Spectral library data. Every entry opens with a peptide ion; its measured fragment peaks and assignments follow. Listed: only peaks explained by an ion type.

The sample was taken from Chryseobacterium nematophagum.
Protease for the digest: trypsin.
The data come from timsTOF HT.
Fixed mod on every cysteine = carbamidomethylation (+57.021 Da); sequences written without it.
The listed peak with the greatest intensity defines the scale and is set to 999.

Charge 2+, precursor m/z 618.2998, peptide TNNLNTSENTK
	793.369=999 [y7]
	1020.495=457 [y9]
	679.326=427 [y6]
	906.453=377 [y8]
	578.278=259 [y5]
	330.140=144 [b3]
	776.344=131 [y7-NH3]
	1235.585=118 [precursor]
	609.287=107 [precursor-H2O^2+]
	1003.469=98 [y9-NH3]
	775.357=79 [y7-H2O]
	491.246=76 [y4]
	443.227=63 [b4]
	362.202=60 [y3]
	415.229=55 [a4]
	1117.519=50 [y10-NH3]
	1134.537=50 [y10]
	1116.517=46 [y10-H2O]
	313.115=41 [b3-NH3]
	540.243=40 [b5-NH3]
	641.289=34 [b6-NH3]
	661.309=33 [y6-H2O]
	557.266=28 [b5]
	426.202=28 [b4-NH3]
	889.425=28 [y8-NH3]
	1002.486=25 [y9-H2O]
	473.237=25 [y4-H2O]
	888.440=23 [y8-H2O]
	331.123=22 [internal SEN]
	658.310=21 [b6]
Match confidence: very high

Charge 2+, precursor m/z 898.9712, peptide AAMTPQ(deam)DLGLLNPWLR
	1422.776=999 [y12]
	571.340=366 [y4]
	968.573=237 [y8]
	685.373=218 [y5]
	798.459=212 [y6]
	375.168=204 [b4]
	1523.828=200 [y13]
	829.371=91 [b8]
	1226.613=75 [b12]
	1636.859=73 [y14-H2O]
	455.214=65 [internal PQ(deam)DL]
	716.292=63 [b7]
	1306.634=55 [b13-NH3]
	1082.650=48 [y9 isotope]
	911.556=42 [y7]
	1081.638=42 [y9]
Match confidence: high

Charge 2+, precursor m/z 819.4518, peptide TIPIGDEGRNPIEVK
	1637.888=999 [precursor]
	1423.757=700 [y13]
	1405.733=54 [y13-H2O]
	810.447=35 [precursor-H2O^2+]
	607.316=33 [y11^2+]
	375.224=30 [y3]
	768.917=18 [y14^2+]
	246.180=17 [y2]
	1213.615=16 [y11]
	1214.624=16 [y11 isotope]
	1041.560=11 [y9]
	1392.713=11 [b13]
	912.522=10 [y8]
Match confidence: very high